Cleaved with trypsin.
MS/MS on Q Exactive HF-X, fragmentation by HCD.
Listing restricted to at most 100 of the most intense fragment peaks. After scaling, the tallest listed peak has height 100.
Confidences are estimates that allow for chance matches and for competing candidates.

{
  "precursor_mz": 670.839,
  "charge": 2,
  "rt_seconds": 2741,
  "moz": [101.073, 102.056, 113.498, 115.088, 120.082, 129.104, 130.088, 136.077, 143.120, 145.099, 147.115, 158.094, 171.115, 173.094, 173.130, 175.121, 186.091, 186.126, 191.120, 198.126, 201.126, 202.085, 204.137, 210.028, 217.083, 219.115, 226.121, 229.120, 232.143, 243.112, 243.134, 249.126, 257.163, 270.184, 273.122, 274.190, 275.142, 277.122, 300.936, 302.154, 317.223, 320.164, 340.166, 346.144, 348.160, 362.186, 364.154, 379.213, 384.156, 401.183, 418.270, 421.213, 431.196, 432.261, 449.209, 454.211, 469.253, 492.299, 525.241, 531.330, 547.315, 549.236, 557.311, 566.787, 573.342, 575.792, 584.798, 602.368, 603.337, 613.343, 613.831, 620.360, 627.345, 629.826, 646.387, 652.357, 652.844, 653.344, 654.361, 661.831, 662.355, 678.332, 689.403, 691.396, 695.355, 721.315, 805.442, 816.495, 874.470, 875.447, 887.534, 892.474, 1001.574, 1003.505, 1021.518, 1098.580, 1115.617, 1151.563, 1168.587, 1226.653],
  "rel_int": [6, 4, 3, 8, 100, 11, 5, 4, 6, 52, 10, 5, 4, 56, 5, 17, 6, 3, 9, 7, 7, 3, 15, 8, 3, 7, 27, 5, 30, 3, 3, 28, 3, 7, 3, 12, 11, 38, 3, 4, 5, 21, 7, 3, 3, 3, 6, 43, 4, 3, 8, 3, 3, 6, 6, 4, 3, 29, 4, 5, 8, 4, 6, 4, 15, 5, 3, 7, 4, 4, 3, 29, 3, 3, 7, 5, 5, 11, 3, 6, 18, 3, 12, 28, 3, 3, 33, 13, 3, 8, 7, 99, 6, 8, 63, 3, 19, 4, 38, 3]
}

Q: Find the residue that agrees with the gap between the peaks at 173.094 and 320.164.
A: The difference is 147.070, which corresponds to phenylalanine (F), residue mass 147.068.

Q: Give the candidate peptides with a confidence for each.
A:
* TAFESNAQIFGR, highly likely

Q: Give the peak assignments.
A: imm. Q at 101.07, imm. E at 102.06, imm. F at 120.08, a2 at 145.10, y1-NH3 at 158.09, b2 at 173.09, y1 at 175.12, int. NA at 186.09, int. AF-CO at 191.12, int. SN at 202.09, int. ES at 217.08, int. AF at 219.12, y2 at 232.14, int. FE-CO at 249.13, int. SNA at 273.12, int. FE at 277.12, b3-H2O at 302.15, b3 at 320.16, int. FES-H2O at 346.14, int. AFE at 348.16, y3-NH3 at 362.19, int. FES at 364.15, y3 at 379.21, int. SNAQ at 401.18, a4 at 421.21, b4-H2O at 431.20, b4 at 449.21, y4 at 492.30, y10-H2O^2 at 575.79, y10^2 at 584.80, y5-NH3 at 603.34, y5 at 620.36, p-H2O^2 at 661.83, y6 at 691.40, y7 at 805.44, y8-H2O at 874.47, y8-NH3 at 875.45, y8 at 892.47, y9-H2O at 1003.51, y9 at 1021.52, y10-NH3 at 1151.56, y10 at 1168.59

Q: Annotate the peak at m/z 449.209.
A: At m/z 449.209: b4, corresponding to the first 4 residues (TAFE), charge 1+.

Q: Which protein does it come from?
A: Lipid II isoglutaminyl synthase (glutamine-hydrolyzing) subunit MurT (murT, A0AB35G1R1, Leuconostoc gelidum), residues 301 to 312 (not unique: other genes encoding it, 1).